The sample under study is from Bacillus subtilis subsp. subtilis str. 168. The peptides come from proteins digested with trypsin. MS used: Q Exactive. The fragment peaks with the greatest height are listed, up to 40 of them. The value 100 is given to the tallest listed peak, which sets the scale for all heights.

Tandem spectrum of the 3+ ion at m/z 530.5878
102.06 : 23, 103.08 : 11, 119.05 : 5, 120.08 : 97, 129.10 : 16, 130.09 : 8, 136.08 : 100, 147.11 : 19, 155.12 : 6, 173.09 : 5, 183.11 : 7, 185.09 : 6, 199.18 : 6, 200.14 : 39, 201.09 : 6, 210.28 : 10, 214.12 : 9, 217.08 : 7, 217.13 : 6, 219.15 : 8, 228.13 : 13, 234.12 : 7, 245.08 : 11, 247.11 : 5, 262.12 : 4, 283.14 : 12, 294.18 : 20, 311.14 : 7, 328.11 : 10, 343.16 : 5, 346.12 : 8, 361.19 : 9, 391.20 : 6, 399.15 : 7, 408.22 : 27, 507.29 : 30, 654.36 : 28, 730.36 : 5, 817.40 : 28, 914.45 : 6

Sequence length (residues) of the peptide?
13 residues.

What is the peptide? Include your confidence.
- NIDETAEYFVNFK (99%)

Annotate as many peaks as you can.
{"immonium E": 102.06, "immonium F": 120.08, "y1-H2O": 129.10, "y1-NH3": 130.09, "immonium Y": 136.08, "y1": 147.11, "int(TA)": 173.09, "a2": 200.14, "int(AE)": 201.09, "int(VN)": 214.12, "int(DE-CO)": 217.08, "b2": 228.13, "int(NF-CO)": 234.12, "int(DE)": 245.08, "int(NF)": 262.12, "int(YF-CO)": 283.14, "y2": 294.18, "int(YF)": 311.14, "int(DET-H2O)": 328.11, "b3": 343.16, "int(DET)": 346.12, "int(FVN)": 361.19, "y3-NH3": 391.20, "y3": 408.22, "y4": 507.29, "y5": 654.36}

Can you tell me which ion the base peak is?
m/z 136.08: immonium Y, the immonium ion of tyrosine.